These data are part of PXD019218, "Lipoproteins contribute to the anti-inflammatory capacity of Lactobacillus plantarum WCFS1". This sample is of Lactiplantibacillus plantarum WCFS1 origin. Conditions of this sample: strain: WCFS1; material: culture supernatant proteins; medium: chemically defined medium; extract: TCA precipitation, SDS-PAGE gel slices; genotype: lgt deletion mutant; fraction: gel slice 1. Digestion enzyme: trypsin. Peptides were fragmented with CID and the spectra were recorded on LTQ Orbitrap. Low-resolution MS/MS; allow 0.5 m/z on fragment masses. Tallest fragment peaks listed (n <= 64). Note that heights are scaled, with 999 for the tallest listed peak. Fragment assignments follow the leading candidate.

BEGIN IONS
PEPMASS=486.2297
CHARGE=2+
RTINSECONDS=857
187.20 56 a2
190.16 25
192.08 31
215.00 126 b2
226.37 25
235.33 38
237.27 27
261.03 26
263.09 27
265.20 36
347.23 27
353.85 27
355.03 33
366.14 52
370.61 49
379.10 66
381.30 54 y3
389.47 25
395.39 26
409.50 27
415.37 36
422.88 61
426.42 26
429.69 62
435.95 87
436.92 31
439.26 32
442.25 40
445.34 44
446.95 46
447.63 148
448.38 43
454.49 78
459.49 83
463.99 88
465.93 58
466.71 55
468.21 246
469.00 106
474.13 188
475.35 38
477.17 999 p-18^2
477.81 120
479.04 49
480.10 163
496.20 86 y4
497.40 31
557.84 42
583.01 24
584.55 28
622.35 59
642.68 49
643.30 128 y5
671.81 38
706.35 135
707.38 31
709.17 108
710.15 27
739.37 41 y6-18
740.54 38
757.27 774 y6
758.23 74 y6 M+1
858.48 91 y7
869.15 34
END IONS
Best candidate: LTNFDSM[Oxidation]K [near certain]
Theoretical neutral mass: 970.4430 Da
Mass error: +1.9 ppm
Share of listed intensity explained: 44%
Bonds covered: 5 of 7
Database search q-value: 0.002
Organism: Lactiplantibacillus plantarum
Order not shown by the fragments: S6-K8